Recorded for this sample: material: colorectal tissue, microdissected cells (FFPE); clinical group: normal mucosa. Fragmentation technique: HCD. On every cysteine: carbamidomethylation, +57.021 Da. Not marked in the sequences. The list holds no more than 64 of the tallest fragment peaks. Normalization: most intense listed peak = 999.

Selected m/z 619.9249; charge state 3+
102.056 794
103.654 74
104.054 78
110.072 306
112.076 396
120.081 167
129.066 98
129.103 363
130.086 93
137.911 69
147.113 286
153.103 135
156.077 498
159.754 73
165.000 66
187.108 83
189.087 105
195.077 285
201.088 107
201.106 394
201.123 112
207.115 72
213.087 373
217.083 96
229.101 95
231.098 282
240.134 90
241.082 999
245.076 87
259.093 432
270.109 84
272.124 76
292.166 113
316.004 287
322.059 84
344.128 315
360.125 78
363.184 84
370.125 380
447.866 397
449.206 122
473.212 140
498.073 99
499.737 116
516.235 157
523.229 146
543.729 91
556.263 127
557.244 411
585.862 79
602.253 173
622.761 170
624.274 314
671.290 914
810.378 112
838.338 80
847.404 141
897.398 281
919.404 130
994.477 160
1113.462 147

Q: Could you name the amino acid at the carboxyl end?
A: Histidine (H)

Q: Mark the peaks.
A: 102.056 -> a1, 104.054 -> immonium M, 110.072 -> immonium H, 156.077 -> y1, 187.108 -> SV internal, 189.087 -> TS internal, 201.106 -> PM-CO internal, 201.123 -> VT internal, 217.083 -> DT internal, 229.101 -> PM internal, 231.098 -> a2, 241.082 -> b2-H2O, 259.093 -> b2, 344.128 -> PMD internal, 370.125 -> b3-H2O, 449.206 -> y8^2, 499.737 -> y9^2, 523.229 -> y4, 557.244 -> y10^2, 622.761 -> y11^2, 624.274 -> y5, 671.290 -> y12^2, 810.378 -> y7, 897.398 -> y8, 1113.462 -> y10

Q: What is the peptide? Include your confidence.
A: EEEEPMDTSSVTHTEH
Estimated probability: 99%

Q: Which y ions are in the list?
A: y1, y4, y5, y7, y8, y9, y10, y11 and y12.